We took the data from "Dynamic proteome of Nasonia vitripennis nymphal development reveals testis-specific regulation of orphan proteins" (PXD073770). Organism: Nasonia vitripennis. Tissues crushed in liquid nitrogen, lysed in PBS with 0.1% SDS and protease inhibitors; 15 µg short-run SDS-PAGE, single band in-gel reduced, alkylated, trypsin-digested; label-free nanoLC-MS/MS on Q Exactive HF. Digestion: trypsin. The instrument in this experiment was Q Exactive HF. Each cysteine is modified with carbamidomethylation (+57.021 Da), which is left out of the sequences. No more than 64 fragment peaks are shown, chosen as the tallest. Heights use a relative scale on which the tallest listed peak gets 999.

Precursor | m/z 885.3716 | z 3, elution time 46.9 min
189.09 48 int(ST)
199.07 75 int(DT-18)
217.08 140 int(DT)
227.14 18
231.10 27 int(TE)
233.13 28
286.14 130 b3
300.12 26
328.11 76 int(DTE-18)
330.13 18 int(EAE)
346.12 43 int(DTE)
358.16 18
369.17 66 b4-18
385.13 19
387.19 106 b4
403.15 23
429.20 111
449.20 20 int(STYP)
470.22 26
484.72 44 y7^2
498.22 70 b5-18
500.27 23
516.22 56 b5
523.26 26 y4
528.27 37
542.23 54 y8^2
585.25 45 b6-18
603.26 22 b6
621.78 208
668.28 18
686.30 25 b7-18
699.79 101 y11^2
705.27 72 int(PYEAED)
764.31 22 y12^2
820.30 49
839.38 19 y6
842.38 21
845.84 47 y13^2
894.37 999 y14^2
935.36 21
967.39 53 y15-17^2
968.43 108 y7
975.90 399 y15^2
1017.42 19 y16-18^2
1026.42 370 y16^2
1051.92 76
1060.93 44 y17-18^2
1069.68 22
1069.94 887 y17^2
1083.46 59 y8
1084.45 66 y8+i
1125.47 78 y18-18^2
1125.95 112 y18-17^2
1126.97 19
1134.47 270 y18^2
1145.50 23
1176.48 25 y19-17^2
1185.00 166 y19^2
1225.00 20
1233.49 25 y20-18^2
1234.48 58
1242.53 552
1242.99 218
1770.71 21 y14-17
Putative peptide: GLDTESTYPYEAEDDECRYNAR, probability 0.99
Error: +2.1 ppm; Bonds covered: 13 of 21; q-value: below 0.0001